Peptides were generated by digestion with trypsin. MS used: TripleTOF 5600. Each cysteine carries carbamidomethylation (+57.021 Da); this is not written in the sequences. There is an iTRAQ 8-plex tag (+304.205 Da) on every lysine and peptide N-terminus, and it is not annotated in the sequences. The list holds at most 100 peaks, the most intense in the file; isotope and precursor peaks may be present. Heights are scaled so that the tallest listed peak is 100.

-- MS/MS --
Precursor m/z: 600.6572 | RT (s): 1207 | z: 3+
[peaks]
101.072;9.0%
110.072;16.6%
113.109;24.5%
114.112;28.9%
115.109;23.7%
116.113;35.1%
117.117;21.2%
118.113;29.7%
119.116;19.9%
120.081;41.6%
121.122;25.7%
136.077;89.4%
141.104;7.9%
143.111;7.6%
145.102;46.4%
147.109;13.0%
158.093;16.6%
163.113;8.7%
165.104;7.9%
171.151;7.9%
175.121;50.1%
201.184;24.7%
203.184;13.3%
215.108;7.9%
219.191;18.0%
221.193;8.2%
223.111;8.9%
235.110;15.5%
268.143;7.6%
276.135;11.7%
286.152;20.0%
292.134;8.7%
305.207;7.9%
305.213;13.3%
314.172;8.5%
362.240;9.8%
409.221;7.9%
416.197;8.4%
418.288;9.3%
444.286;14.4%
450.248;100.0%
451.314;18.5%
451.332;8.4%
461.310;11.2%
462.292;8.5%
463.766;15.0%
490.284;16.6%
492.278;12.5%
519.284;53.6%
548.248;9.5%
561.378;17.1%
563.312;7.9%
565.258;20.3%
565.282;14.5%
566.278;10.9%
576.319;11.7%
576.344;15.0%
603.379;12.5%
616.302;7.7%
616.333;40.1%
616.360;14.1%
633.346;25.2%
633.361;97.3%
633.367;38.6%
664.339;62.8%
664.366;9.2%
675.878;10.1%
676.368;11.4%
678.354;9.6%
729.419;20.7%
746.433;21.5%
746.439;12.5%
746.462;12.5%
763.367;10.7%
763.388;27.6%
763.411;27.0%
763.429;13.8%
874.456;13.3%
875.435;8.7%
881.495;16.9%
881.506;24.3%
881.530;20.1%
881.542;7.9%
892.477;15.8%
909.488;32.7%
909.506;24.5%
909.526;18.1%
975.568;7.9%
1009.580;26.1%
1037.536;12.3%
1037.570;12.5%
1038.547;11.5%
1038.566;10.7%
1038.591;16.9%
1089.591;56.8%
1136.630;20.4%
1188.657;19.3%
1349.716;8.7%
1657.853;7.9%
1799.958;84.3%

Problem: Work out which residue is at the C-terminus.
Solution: Arginine (R).

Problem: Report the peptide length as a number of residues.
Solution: Peptide length = 12 residues.

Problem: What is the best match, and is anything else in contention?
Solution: RGDLYQVVDFQR [almost certain]

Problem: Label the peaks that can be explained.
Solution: 113.109 (reporter ion) | 114.112 (reporter ion) | 115.109 (reporter ion) | 116.113 (reporter ion) | 117.117 (reporter ion) | 118.113 (reporter ion) | 119.116 (reporter ion) | 121.122 (reporter ion) | 136.077 (imm(Y)) | 158.093 (y1-NH3) | 175.121 (y1) | 286.152 (y2-NH3) | 305.213 (whole tag) | 314.172 (internal-VVD) | 450.248 (y3) | 461.310 (b1) | 519.284 (b6++) | 548.248 (y4-NH3) | 565.282 (y4) | 616.333 (b3-NH3) | 633.361 (b3) | 664.339 (y5) | 675.878 (b9++) | 729.419 (b4-NH3) | 746.439 (b4) | 763.411 (y6) | 874.456 (y7-NH3) | 892.477 (b5-NH3) | 909.506 (b5) | 1037.570 (b6) | 1038.566 (b6 M+1) | 1136.630 (b7) | 1799.958 (prec)

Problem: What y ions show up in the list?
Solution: y1, y3, y4, y5 and y6.

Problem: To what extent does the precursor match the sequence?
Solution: The calculated m/z comes out at 600.6617, for an error of -7.5 ppm.

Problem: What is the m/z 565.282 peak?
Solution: It is y4 at m/z 565.282: the last 4 residues (DFQR), charge 1+.

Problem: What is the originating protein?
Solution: CN hydrolase domain-containing protein (Ahy_B10g105925, A0A444X977), residues 369 to 380.